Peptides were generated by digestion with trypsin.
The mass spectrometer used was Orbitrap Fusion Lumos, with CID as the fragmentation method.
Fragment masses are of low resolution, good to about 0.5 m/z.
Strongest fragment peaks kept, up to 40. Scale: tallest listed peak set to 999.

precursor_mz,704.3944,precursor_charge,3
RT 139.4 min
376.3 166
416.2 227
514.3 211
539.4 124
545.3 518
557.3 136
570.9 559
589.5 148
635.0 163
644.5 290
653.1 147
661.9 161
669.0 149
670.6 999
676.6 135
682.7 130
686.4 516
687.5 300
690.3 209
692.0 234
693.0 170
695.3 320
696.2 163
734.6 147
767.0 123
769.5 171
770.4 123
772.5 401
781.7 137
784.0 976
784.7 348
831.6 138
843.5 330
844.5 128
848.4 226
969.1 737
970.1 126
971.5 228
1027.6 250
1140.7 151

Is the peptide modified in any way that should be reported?
Yes, the following: a TMT 6/10/11-plex tag on the N-terminus.

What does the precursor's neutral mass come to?
Take the m/z, subtract 1.00728, multiply what remains by 3, and you get 2110.161 Da.

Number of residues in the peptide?
16 residues in total.

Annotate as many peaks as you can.
y3 +QLR	416.2
y4 +E	545.3
y5 +V	644.5
y6 +Q	772.5
y7 +A	843.5
y8 +Q	971.5
b5	769.5
b7 +EE	1027.6
b8 +L	1140.7
b8++	570.9
b9++ +Q	635.0
b10++ +A	670.6
b11++ +Q	734.6
b12++ +V	784.0
b13++ +E	848.4
b15++ +QL	969.1
a3 or b7++	514.3
y7 iso1	844.5

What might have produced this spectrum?
[TMT6plex]-LQAQVEELQAQVEQLR
Confidence: 0.99

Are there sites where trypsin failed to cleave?
No.

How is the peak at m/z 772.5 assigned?
For m/z 772.5, the assignment is y6: the last 6 residues (QVEQLR), charge 1+.

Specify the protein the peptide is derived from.
Cerebellar degeneration-related protein 2-like (CDR2L, Q86X02), residues 122 to 137.

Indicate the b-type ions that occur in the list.
b5, b7, b8, b9, b10, b11, b12, b13 and b15.